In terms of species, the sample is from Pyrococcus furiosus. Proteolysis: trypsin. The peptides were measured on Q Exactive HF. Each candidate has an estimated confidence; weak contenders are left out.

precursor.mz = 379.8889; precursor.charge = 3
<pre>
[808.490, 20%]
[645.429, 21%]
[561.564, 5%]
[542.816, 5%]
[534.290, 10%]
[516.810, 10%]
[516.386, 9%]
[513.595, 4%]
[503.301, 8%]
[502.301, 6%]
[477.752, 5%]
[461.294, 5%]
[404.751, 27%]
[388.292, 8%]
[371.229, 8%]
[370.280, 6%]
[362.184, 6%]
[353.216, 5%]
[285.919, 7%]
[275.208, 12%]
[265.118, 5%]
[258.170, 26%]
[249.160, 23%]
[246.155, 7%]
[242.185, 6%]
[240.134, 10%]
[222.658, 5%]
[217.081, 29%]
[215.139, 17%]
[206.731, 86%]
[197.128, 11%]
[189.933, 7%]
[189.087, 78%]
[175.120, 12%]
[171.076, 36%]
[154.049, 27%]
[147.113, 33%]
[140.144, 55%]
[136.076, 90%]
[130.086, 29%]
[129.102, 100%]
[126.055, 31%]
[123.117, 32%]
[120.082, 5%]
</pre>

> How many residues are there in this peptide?
A total of 9 residues.

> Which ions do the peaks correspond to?
147.11 = y1 +K, 275.21 = y2 +K, 388.29 = y3 +L, 516.39 = y4 +K, 645.43 = y5 +E, 808.49 = y6 +Y, 404.75 = y6++, 461.29 = y7++ +L, 217.08 = b2 +SE, 129.10 = y1-H2O, 130.09 = y1-NH3, 370.28 = y3-H2O, 516.81 = y8-H2O++, 189.09 = a2, 353.22 = internal EKL-H2O, 371.23 = internal EKL, 534.29 = internal LYEK, 136.08 = imm. Y

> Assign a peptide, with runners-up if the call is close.
SELYEKLKK
Estimated confidence: firm, 99%

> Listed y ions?
y1, y2, y3, y4, y5, y6 and y7.

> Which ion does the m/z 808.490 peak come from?
The ion y6 accounts for m/z 808.490: the last 6 residues (YEKLKK), charge 1+.

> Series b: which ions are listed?
b2.

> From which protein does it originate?
DNA-directed RNA polymerase subunit Rpo1C (rpo1C, Q8U0M5), residues 24 to 32.